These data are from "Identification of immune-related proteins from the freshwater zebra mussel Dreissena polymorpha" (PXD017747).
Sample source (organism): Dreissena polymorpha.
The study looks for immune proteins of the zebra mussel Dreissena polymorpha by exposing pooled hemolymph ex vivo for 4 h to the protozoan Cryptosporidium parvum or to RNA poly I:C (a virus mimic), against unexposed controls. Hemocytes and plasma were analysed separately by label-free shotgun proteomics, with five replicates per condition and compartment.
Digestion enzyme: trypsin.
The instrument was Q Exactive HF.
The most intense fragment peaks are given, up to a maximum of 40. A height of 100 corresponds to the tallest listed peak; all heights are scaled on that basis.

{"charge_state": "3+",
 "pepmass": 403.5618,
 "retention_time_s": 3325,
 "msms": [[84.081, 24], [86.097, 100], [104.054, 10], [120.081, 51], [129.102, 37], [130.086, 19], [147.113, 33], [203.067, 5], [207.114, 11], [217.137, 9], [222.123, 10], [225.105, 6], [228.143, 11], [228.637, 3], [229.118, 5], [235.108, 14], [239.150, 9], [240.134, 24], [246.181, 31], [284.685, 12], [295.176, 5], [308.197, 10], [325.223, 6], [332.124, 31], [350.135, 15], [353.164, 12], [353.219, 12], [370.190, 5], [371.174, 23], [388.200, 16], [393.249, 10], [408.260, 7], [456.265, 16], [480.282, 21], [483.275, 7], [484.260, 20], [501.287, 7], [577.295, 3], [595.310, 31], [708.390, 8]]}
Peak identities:
ion	m/z
y1 +K	147.113
y2 +V	246.181
y3 +F	393.249
y4 +S	480.282
y5 +D	595.310
y6 +L	708.390
b3 +QKM	388.200
b4 +I	501.287
y1-H2O	129.102
y1-NH3	130.086
y5-H2O	577.295
b2-H2O	239.150
b2-NH3	240.134
b2-H2O²⁺	120.081
b3-H2O	370.190
b3-NH3	371.174
b4-H2O	483.275
b4-NH3	484.260
int DS	203.067
int SF-CO	207.114
int LD	229.118
int SF	235.108
int DSF-H2O	332.124
int DSF	350.135
K-NH3 immonium	84.081
L/I immonium	86.097
M immonium	104.054
What it could be:
#1 QKMILDSFVK (confident, 99%)
Modifications: none | Elemental formula: C55H93N13O15S | Calculated mass: 1207.6635 Da | Explained intensity: 83% | Bonds covered: 7 of 9 | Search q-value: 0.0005 | From protein: Alpha-2-macroglobulin (DPMN_107739, A0A9D4K7I7) | Location: 1687-1696 | Taxon: Dreissena polymorpha | Measured neutral mass: 1207.664 Da | Order taken from the database: Q1-M3